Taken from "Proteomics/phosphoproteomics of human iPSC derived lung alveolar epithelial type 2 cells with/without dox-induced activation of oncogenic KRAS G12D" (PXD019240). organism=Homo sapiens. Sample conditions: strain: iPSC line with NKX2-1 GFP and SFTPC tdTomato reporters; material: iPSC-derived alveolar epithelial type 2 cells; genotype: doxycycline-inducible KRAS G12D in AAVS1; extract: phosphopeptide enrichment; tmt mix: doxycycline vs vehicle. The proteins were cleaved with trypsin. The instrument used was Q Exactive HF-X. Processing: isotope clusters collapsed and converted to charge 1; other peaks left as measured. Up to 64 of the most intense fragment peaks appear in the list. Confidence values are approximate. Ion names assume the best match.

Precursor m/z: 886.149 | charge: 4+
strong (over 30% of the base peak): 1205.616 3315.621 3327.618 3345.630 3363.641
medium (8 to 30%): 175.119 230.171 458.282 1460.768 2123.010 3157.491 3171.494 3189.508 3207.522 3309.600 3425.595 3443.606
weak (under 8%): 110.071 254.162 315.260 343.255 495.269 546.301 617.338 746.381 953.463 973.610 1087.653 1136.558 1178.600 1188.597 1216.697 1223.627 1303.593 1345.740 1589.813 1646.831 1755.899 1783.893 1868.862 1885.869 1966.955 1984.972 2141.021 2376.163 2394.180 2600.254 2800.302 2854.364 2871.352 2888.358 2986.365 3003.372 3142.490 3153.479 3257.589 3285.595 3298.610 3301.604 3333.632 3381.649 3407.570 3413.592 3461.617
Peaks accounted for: y11-H3PO4 at 1205.616, b9 at 1460.768, cleaved tag at 230.171, y1 at 175.119, b2 at 458.282, b16-H3PO4 at 2141.021, y11 at 1303.593, b11 at 1646.831, b7 at 1216.697, b10 at 1589.813, b12 at 1783.893, y7 at 746.381, y6 at 617.338, b14 at 1984.972, b8 at 1345.740, imm H at 110.071, b1 at 343.255, a1 at 315.260, b6 at 1087.653, b18-H3PO4 at 2394.180, y5 at 546.301, b14-H2O at 1966.955, a12 at 1755.899, b5 at 973.610
ID: (+229.16)-IDASK(+229.16)NEEDEGHSNSS(+79.97)PRHS(+79.97)EAATAQR, high
Modified residues: a TMT 6/10/11-plex tag on the N-terminus, a TMT 6/10/11-plex tag on K5, phosphorylation on S16 and phosphorylation on S20; Formula: C131[13C]8H225N43[15N]2O59P2; Share of listed intensity explained: 27%; Bond coverage: 16 of 26; Source protein: Heterogeneous nuclear ribonucleoprotein D0 (HNRNPD, Q14103); Taxon: Homo sapiens; Observed mass: 3540.567 Da; Order taken from the database: A3-K5, S13-N14, S15-S16, P17-S20, A23-Q26